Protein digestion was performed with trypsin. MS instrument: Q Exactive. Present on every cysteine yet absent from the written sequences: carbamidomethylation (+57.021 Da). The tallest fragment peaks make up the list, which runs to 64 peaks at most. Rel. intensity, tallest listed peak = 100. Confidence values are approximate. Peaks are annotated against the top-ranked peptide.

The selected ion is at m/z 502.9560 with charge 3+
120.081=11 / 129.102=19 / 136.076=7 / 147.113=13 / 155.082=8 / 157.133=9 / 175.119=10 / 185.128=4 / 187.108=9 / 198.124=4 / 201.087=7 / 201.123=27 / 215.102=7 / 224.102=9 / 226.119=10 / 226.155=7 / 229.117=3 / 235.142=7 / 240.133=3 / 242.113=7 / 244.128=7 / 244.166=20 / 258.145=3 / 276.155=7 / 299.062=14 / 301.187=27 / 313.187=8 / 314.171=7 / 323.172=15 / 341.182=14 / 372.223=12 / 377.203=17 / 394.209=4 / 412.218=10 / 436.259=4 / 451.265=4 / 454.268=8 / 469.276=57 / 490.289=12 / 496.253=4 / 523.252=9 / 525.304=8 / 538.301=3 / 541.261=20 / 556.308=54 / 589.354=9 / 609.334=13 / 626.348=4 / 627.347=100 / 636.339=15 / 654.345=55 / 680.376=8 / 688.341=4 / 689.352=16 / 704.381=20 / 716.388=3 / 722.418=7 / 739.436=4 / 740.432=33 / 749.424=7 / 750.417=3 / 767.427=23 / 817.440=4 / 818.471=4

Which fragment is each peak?
129.102	y1-H2O
147.113	y1
155.082	internal PG
157.133	internal LA-CO
185.128	internal LA
187.108	internal SV
201.087	internal AE
224.102	internal PGS-H2O
226.119	internal PAG
226.155	y2-H2O
235.142	y5²⁺
240.133	internal SVA-H2O
242.113	internal PGS
244.128	internal GSV
244.166	y2
258.145	internal SVA
301.187	y3
314.171	internal AEI
323.172	internal PAGP
341.182	internal PGSV
372.223	y4
412.218	internal PGSVA
436.259	b5-H2O
454.268	b5
469.276	y5
525.304	b6
538.301	y6-H2O
541.261	internal PGSVAE
556.308	y6
609.334	y7-H2O
626.348	a7
627.347	y7
636.339	b7-H2O
654.345	b7
722.418	y8-H2O
739.436	a8
740.432	y8
749.424	b8-H2O
750.417	b8-H2O 13C
767.427	b8

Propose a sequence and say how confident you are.
* LPGSVAEILASPAGPK (0.99)

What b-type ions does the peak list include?
b5, b6, b7 and b8.

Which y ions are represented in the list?
y1, y2, y3, y4, y5, y6, y7 and y8.

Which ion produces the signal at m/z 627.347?
m/z 627.347: y7, the last 7 residues (ASPAGPK), charge 1+.

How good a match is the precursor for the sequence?
Expected m/z 502.9557; deviation +0.5 ppm.